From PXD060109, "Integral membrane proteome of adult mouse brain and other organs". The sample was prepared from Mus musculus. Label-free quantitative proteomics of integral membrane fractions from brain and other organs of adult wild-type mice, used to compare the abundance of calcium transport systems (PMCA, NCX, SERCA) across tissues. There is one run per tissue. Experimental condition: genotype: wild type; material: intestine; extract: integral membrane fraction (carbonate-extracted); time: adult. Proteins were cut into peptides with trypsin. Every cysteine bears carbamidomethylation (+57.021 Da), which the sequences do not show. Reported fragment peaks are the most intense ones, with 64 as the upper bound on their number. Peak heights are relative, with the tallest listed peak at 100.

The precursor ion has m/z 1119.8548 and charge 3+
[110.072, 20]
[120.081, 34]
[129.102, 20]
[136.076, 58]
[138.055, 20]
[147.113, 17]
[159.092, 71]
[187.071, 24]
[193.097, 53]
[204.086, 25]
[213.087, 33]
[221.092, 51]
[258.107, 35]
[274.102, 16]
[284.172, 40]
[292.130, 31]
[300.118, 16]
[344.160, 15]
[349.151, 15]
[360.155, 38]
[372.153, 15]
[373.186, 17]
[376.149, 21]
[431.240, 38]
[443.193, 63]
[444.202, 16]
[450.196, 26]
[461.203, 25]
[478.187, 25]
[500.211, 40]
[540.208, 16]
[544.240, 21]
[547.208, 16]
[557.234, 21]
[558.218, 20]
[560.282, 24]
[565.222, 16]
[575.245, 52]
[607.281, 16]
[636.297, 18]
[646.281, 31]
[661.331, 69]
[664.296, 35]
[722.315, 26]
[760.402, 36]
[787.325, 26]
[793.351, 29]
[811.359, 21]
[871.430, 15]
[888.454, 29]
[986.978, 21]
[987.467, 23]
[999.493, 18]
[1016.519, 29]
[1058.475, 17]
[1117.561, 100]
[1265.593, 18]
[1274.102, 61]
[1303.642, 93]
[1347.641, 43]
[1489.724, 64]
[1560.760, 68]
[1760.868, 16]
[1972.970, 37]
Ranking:
- GYAGESVFPDFTNPDSIAWWTQQVTEFHK | 99%
Mods: none
Molecular formula: C156H213N37O47
Monoisotopic mass: 3356.5415 Da
Precursor error: +0.3 ppm
Share of listed intensity explained: 80%
Species: Mus musculus
Residues whose order the peaks leave open: G1-Y2, P9-N13, P14-D15, S16-I17
Annotation:
  1117.561 y9
  1303.642 y10
  159.092 W immonium
  661.331 y5
  1560.760 y12
  1489.724 y11
  1274.102 y21 2+
  136.076 Y immonium
  193.097 a2
  575.245 internal-PDFTN
  221.092 b2
  1347.641 y22 2+
  284.172 y2
  360.155 internal-FPD
  431.240 y3
  1972.970 y16
  760.402 y6
  664.296 b7
  258.107 internal-AGE
  120.081 F immonium
  213.087 internal-PD
  646.281 b7-H2O
  292.130 b3
  888.454 y7
  793.351 b8-H2O
  1016.519 y8
  450.196 a5
  478.187 b5
  461.203 internal-PDFT
  187.071 internal-GE
  560.282 y4
  811.359 b8
  986.978 y16 2+
  110.072 H immonium
  129.102 y1-H2O
  999.493 y8-NH3
  1265.593 y21-NH3 2+
  636.297 a7
  147.113 y1
  444.202 internal-AWW
  300.118 internal-PDS
  565.222 b6
  547.208 b6-H2O
  1760.868 y14
  274.102 internal-GES
  349.151 b4
  871.430 y7-NH3